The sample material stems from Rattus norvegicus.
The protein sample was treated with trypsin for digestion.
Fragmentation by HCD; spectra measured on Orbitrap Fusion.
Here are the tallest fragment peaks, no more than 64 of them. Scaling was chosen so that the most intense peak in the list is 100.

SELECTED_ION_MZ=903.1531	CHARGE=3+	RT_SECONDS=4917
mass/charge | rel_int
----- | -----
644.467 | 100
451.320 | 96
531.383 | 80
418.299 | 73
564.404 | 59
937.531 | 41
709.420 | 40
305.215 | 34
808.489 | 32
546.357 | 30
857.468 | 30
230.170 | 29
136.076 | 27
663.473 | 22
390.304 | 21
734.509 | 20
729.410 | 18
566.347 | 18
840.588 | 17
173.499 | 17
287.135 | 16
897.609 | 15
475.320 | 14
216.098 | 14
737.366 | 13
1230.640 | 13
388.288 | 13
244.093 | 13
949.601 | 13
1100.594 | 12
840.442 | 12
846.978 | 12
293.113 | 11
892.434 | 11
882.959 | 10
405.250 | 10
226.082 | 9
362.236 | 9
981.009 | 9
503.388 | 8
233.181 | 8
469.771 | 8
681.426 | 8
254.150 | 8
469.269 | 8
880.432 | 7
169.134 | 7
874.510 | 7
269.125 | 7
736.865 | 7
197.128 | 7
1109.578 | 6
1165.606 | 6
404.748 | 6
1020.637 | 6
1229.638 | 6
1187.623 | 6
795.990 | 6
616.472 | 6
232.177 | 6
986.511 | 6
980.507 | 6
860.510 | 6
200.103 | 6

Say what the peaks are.
- y1, 451.320
- y2, 564.404
- y3, 663.473
- y4, 734.509
- y6, 949.601
- y7, 1020.637
- b1, 362.236
- b2, 475.320
- b3, 546.357
- b4, 709.420
- b5, 808.489
- b6, 937.531
- b7, 1100.594
- b8, 1229.638
- a4, 681.426
- SQA-H2O internal, 269.125
- SQA internal, 287.135
- imm Y, 136.076
- tag ion, 305.215

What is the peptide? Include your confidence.
1) [+304.2071]-GLAYVEYENESQASQAVLK[+304.2071], confident, 99%